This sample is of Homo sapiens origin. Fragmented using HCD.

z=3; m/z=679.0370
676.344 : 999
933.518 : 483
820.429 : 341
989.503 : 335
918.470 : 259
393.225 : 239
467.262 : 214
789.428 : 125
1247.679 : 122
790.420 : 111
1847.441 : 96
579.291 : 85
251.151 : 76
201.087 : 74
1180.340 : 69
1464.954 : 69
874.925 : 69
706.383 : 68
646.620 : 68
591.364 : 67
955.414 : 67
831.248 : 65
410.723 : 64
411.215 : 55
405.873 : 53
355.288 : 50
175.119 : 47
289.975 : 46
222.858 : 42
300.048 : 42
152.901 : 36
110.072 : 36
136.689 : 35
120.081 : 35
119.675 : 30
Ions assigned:
- 175.119: y1
- 393.225: y3
- 579.291: y5
- 676.344: y6
- 789.428: y7
- 918.470: y8
- 989.503: y9
- 251.151: b2
- 591.364: b5
- 820.429: b7
- 410.723: b7 2+
- 933.518: b8
- 467.262: b8 2+
- 201.087: internal AE
- 110.072: imm. H
- 120.081: imm. F
Candidate sequences: {"HLLLNDNLLAELPADAFR": "high"}
Molecular formula: C92H147N25O27 | Monoisotopic mass: 2034.0898 Da | Intensity explained: 74% | Protein: Nyctalopin (NYX, Q9GZU5) | Residues: 229-246 | Taxon: Homo sapiens | Precursor neutral mass: 2034.089 Da